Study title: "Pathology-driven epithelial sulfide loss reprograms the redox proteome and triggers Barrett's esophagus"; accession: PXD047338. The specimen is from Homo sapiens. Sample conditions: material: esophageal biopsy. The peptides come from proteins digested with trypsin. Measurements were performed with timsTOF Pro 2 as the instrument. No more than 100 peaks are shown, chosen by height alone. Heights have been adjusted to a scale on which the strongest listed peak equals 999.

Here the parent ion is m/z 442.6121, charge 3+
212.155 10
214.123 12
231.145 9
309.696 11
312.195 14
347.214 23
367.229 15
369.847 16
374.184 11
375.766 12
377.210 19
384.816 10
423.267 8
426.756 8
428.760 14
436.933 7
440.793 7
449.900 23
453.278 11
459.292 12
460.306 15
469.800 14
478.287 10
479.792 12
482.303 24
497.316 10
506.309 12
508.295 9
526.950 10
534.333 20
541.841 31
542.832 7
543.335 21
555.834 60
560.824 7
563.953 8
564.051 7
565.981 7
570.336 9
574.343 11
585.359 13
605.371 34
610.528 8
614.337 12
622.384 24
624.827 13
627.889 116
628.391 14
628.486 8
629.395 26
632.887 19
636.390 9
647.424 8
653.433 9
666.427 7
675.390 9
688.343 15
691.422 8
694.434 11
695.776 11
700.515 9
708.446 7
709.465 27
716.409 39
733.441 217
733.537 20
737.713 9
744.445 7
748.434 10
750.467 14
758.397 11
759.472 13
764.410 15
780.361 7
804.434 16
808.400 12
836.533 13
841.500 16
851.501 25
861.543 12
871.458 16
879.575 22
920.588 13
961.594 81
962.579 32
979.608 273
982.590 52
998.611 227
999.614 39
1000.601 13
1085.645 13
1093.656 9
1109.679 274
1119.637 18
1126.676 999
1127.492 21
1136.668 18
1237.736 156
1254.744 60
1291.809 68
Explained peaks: 497.316 y4, 750.467 y6 +PR, 979.608 y8 +TK, 1126.676 y9 +F, 627.889 y10^2 +K, 636.390 y5-NH3, 733.441 y6-NH3, 861.543 y7-NH3, 961.594 y8-H2O, 962.579 y8-NH3, 1237.736 y10-NH3, 436.933 p-NH3^3, 628.391 y10^2 isotope
Top hit: AKFTKPRPRPK, 0.99
PTMs: none
Formula: C61H104N20O13
Monoisotopic mass: 1324.8092 Da
Mass error: +4.0 ppm
Measured neutral mass: 1324.814 Da
Order taken from the database: T4-K5, P6-R7, P8-K11